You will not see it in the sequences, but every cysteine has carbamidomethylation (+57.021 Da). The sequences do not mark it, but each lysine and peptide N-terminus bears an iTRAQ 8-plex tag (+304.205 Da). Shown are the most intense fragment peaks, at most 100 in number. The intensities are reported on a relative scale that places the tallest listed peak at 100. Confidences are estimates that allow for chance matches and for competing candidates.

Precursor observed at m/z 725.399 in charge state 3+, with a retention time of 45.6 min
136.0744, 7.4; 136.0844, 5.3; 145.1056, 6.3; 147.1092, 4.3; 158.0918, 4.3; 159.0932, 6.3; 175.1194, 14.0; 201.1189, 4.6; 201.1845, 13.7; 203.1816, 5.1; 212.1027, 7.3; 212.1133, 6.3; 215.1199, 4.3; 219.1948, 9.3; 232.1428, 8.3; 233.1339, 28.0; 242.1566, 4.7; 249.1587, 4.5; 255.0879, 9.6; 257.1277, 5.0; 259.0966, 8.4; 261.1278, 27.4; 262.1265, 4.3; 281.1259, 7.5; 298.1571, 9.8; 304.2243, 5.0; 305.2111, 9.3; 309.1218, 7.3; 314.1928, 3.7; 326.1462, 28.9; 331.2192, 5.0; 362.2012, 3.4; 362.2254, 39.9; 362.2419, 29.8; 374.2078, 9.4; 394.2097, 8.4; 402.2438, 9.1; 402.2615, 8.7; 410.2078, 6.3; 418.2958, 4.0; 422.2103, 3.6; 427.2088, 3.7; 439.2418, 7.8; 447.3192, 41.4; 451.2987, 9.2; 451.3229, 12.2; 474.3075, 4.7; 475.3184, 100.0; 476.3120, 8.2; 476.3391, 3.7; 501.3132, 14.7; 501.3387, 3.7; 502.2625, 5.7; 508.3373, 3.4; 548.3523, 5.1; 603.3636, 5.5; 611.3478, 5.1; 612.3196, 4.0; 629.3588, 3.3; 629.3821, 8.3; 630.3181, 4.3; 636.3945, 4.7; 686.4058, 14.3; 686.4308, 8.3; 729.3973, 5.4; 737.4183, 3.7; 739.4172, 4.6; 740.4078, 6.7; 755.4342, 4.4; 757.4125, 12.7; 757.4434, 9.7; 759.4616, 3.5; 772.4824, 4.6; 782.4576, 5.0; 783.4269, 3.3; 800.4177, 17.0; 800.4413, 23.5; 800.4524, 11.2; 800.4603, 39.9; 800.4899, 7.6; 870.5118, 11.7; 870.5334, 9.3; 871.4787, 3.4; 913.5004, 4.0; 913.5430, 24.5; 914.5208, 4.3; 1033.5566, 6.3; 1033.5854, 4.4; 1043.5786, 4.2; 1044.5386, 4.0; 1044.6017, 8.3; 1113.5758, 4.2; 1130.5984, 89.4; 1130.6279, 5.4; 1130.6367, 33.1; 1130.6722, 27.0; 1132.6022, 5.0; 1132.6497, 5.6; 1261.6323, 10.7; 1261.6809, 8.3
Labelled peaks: y1 +R (175.1194), y2 +G (232.1428), y4 +AV (402.2438), y5 +V (501.3132), y6 +Q (629.3821), y7 +Q (757.4434), y8 +I (870.5118), y9 +Y (1033.5854), y10 +P (1130.6279), y11 +M (1261.6809), b2 +GI (475.3184), b4 +PN (686.4058), b5 +N (800.4603), b6 +L (913.5430), b7 +M (1044.6017), y1-NH3 (158.0918), y7-NH3 (740.4078), b5-H2O (782.4576), b5-NH3 (783.4269), a2 (447.3192), int(PNN) (326.1462), int(PYI) (374.2078), int(PYIQQV) (729.3973), immonium Y (136.0744), intact tag (305.2111)
Possible identities:
* GIPNNLMPYIQQVAVGR	99%
Monoisotopic mass: 2173.1984 Da
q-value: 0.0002
Precursor neutral mass: 2173.175 Da
Stretches of unproven order: G1-I2, P3-N4, A14-V15

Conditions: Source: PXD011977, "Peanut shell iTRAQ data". Sample: Arachis hypogaea. The sample: run type: fraction series; material: shell; extract: high-pH reversed-phase peptide fraction; itraq channels: mixed treatment conditions. Protein cleavage by trypsin. The mass spectrometer used for acquisition was TripleTOF 5600.